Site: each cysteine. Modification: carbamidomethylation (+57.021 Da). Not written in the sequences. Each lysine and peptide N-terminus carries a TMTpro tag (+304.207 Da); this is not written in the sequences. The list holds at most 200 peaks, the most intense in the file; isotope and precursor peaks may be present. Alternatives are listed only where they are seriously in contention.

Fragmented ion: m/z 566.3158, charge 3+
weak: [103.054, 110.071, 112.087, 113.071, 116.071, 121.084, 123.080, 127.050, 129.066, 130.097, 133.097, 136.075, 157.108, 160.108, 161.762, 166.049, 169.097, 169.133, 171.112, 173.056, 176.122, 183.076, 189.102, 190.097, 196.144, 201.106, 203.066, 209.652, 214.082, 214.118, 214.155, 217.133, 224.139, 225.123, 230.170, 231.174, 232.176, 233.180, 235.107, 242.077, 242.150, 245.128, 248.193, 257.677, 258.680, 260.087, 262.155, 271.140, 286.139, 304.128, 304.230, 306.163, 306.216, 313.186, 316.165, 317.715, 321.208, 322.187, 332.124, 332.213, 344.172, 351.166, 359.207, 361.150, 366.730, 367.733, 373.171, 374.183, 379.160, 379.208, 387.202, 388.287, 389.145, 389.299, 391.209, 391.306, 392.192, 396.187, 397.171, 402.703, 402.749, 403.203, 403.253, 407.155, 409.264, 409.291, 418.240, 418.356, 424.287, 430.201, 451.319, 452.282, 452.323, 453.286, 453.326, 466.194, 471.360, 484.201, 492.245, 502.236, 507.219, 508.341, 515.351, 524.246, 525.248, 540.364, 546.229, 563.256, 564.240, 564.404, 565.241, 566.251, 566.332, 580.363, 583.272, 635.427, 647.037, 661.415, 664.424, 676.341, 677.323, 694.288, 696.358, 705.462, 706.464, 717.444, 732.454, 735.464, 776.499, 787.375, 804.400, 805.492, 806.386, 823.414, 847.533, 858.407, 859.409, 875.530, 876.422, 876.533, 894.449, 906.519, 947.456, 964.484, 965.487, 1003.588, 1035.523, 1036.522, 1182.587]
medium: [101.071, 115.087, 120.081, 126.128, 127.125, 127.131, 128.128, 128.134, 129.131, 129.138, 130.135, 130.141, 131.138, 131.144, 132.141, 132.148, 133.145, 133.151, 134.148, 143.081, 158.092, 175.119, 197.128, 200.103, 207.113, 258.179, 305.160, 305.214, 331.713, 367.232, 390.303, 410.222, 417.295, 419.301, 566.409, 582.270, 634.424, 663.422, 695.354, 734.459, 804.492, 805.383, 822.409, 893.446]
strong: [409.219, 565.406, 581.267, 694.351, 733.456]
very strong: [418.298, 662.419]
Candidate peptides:
  LPFAAAQIGN[+0.9840]SFR - secure, 99%
Modifications: deamidation on N10; Molecular formula: C72[13C]7H122N18[15N]2O21; Theoretical neutral mass: 1695.9269 Da; Error: -0.8 ppm; From protein: Glycine--tRNA ligase (GARS1, P41250); Residues the ladder does not order: none
Ions assigned: 175.119 y1 +R, 322.187 y2 +F, 409.219 y3 +S, 524.246 y4 +N[+0.9840], 581.267 y5 +G, 694.351 y6 +I, 822.409 y7 +Q, 893.446 y8 +A, 964.484 y9 +A, 1035.523 y10 +A, 1182.587 y11 +F, 418.298 b1 +L, 515.351 b2 +P, 662.419 b3 +F, 733.456 b4 +A, 804.492 b5 +A, 875.530 b6 +A, 1003.588 b7 +Q, 157.108 y1-H2O, 158.092 y1-NH3, 305.160 y2-NH3, 391.209 y3-H2O, 392.192 y3-NH3, 507.219 y4-NH3, 563.256 y5-H2O, 564.240 y5-NH3, 676.341 y6-H2O, 677.323 y6-NH3, 804.400 y7-H2O, 805.383 y7-NH3, 402.703 y7-H2O^2, 876.422 y8-NH3, 947.456 y9-NH3, 390.303 a1, 634.424 a3, 705.462 a4, 776.499 a5, 847.533 a6, 115.087 AA-CO internal, 143.081 AA internal, 171.112 IG internal, 173.056 GN[+0.9840] internal, 200.103 AQ internal, 203.066 N[+0.9840]S internal, 207.113 SF-CO internal, 214.118 AAA internal, 214.155 QI-CO internal, 217.133 PF-CO internal, 235.107 SF internal, 242.077 GN[+0.9840]S-H2O internal, 242.150 QI internal, 245.128 PF internal, 260.087 GN[+0.9840]S internal, 271.140 AAQ internal, 286.139 IGN[+0.9840] internal, 313.186 AQI internal, 316.165 PFA internal, 373.171 IGN[+0.9840]S internal, 387.202 PFAA internal, 407.155 GN[+0.9840]SF internal, 101.071 imm. Q, 112.087 imm. R-NH3, 120.081 imm. F, 305.214 tag ion, 126.128 tag reporter, 127.125 tag reporter, 127.131 tag reporter, 128.128 tag reporter, 128.134 tag reporter, 129.131 tag reporter, 129.138 tag reporter, 130.135 tag reporter, 130.141 tag reporter, 131.138 tag reporter, 131.144 tag reporter, 132.141 tag reporter, 132.148 tag reporter, 133.145 tag reporter, 133.151 tag reporter, 134.148 tag reporter, 121.084 imm. F 13C, 176.122 y1 13C, 201.106 AQ internal 13C, 306.163 y2-NH3 13C, 306.216 tag ion 13C, 391.306 a1 13C, 403.203 y7-H2O^2 13C, 410.222 y3 13C, 419.301 b1 13C, 525.248 y4 13C, 565.241 y5-NH3 13C, 582.270 y5 13C, 583.272 y5 13C2, 635.427 a3 13C, 663.422 b3 13C, 664.424 b3 13C2, 695.354 y6 13C, 696.358 y6 13C2, 706.464 a4 13C, 734.459 b4 13C, 735.464 b4 13C2, 805.492 b5 13C, 806.386 y7-NH3 13C, 823.414 y7 13C, 876.533 b6 13C, 894.449 y8 13C, 965.487 y9 13C, 1036.522 y10 13C

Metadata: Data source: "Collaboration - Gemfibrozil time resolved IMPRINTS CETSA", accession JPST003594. The biological material was derived from Homo sapiens. Time-resolved IMPRINTS-CETSA (thermal shift proteomics) study of PC3 prostate cancer cells treated with 1 mM gemfibrozil, to find proteins whose thermal stability changes over time after treatment. DMSO control and four treatment times (30 min, 2 h, 6 h, 12 h) in three biological replicates were TMT16-multiplexed per heating temperature and fractionated before LC-MS. Recorded for this sample: strain: PC3; fraction: 18. The digesting enzyme was trypsin. Precursors were fragmented using HCD; instrument: Q Exactive.